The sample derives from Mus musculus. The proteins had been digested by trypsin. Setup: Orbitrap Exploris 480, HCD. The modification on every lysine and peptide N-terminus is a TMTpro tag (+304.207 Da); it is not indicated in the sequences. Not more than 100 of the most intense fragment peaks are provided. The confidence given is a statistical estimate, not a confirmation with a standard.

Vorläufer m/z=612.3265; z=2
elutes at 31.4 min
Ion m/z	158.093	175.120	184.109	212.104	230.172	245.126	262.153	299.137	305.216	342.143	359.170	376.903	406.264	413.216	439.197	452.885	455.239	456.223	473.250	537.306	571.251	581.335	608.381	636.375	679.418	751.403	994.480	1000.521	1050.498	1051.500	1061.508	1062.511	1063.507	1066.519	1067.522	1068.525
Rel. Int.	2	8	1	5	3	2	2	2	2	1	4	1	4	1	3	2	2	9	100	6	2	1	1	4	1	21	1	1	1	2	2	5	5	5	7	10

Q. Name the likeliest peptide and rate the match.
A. TMVDPNSR
Conf.: high
Other possibilities: none in contention

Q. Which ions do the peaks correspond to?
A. y_1-NH3 at 158.093, y_1 at 175.120, PN-CO internal at 184.109, PN internal at 212.104, y_2-NH3 at 245.126, y_2 at 262.153, PNS internal at 299.137, cleaved tag at 305.216, y_3-NH3 at 359.170, b_1 at 406.264, y_4-H2O at 455.239, y_4-NH3 at 456.223, y_4 at 473.250, b_2 at 537.306, y_5-NH3 at 571.251, a_3 at 608.381, b_3 at 636.375, b_4 at 751.403

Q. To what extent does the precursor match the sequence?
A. Calc. m/z 612.3223, error +6.8 ppm.